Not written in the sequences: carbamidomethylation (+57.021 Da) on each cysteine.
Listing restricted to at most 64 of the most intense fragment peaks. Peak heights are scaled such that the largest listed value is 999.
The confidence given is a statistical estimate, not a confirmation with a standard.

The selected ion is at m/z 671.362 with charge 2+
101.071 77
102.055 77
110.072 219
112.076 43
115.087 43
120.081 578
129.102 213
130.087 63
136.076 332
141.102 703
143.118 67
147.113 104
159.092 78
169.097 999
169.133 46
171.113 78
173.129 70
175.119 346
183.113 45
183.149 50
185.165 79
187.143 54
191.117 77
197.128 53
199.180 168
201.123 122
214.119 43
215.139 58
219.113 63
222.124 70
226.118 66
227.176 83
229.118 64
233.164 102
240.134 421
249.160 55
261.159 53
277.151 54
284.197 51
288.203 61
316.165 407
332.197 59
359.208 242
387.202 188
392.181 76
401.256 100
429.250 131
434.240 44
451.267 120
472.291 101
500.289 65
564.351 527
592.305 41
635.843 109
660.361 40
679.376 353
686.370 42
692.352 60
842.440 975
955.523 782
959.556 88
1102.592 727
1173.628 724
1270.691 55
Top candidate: APAFLYDIYLR
Confidence in the match: 0.99
Monoisotopic mass: 1340.7129 Da
Explained intensity: 80%
From protein: Fatty acyl-CoA reductase 1 (Far1, Q922J9)
Organism: Mus musculus
Assigned peaks: 120.081 = immonium F | 136.076 = immonium Y | 141.102 = a2 | 169.097 = b2 | 175.119 = y1 | 191.117 = int. AF-CO | 201.123 = int. DI-CO | 219.113 = int. AF | 222.124 = b3-H2O | 229.118 = int. DI | 233.164 = int. FL-CO | 240.134 = b3 | 261.159 = int. FL | 288.203 = y2 | 316.165 = int. PAF | 332.197 = int. AFL | 359.208 = a4 | 387.202 = b4 | 392.181 = int. LYD | 429.250 = int. PAFL | 434.240 = y3-NH3 | 451.267 = y3 | 472.291 = a5 | 500.289 = b5 | 564.351 = y4 | 635.843 = y10++ | 679.376 = y5 | 842.440 = y6 | 955.523 = y7 | 1102.592 = y8 | 1173.628 = y9 | 1270.691 = y10

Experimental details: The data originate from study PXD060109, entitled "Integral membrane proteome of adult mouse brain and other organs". Species: Mus musculus. Conditions of this sample: genotype: wild type; material: lung; extract: integral membrane fraction (carbonate-extracted); time: adult. enzyme=trypsin.